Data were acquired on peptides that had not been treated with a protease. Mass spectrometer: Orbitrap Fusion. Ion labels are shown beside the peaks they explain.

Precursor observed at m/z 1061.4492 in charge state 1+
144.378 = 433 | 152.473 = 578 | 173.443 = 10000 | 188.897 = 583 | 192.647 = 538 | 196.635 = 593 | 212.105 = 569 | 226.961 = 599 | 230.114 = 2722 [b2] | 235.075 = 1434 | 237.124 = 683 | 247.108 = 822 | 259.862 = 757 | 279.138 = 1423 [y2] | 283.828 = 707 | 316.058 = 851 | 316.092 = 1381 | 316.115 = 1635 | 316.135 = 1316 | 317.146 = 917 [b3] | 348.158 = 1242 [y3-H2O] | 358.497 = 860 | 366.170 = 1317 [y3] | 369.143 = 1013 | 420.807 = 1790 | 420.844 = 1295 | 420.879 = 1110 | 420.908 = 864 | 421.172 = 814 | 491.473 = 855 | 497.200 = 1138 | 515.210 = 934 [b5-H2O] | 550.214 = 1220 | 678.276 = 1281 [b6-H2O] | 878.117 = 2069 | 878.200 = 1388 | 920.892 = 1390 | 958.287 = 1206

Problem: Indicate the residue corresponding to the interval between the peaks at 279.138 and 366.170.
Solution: Measured gap 87.032 versus residue mass 87.032: a match to serine (S).

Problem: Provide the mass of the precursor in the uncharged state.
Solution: (m/z − 1.00728) × 1 = 1060.442 Da.

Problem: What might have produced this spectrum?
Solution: TQSDTYSM(ox)L
Confidence: 99%
Next best: none

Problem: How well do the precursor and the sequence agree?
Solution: Compared with the calculated m/z (1061.4456), the error amounts to +3.4 ppm.

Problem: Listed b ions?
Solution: b2 and b3.